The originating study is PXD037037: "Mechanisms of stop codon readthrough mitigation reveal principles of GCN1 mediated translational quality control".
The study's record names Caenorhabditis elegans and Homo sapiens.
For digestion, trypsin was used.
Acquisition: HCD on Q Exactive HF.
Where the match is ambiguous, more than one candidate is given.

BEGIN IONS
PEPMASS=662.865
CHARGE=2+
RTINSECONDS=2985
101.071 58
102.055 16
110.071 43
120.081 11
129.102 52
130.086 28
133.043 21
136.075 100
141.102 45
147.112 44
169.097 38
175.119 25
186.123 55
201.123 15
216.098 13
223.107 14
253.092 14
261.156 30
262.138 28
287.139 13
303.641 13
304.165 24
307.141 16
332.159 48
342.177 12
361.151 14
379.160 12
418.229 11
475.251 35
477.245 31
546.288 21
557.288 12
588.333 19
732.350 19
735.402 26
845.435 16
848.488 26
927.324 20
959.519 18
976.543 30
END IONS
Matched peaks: y1+ +K at 147.112; y2+ +D at 262.138; y4+ +GV at 418.229; y5+ +G at 475.251; y6+ +L at 588.333; y7+ +F at 735.402; y8+ +I at 848.488; y9+ +Q at 976.543; b3+ +YK[+57.0215]Q at 477.245; y1-H2O+ at 129.102; y1-NH3+ at 130.086; y9-NH3+ at 959.519; b2-NH3+ at 332.159; immonium Q at 101.071; immonium F at 120.081; immonium Y at 136.075
Shortlist:
- YK[+57.0215]QIFLGGVDK (0.60)
- [+57.0215]-YKQIFLGGVDK (0.10)